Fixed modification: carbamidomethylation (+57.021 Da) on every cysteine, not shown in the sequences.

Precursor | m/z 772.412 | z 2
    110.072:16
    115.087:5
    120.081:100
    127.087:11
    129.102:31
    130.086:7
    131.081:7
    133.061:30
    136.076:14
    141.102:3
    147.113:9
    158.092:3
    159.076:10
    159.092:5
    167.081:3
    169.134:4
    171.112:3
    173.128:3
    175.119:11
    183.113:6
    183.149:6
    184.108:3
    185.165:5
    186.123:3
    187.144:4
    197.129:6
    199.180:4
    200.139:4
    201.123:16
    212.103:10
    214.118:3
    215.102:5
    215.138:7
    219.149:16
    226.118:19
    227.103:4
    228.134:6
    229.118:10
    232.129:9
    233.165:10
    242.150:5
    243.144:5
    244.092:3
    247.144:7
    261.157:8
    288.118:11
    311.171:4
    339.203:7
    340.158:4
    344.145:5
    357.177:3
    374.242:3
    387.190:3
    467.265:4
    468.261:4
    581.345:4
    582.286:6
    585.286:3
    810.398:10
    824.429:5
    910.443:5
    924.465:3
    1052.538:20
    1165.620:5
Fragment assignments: 120.081 Imm-F, 133.061 y1, 214.118 y2-H2O, 215.102 y2-NH3, 226.118 b2-NH3, 232.129 y2, 243.144 b2, 339.203 PQL internal, 344.145 DLD internal, 357.177 LQD internal, 467.265 PQLQ internal, 468.261 b4, 581.345 b5, 582.286 PQLQD internal, 824.429 b7, 1052.538 b9, 1165.620 b10
Top candidate: KNPQLQDLDIFVN
Chance of being right: 99%
Bonds covered: 8 of 12; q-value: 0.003; Peptide ends: one end was not made by the enzyme

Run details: The protease used was trypsin. The method of fragmentation was HCD.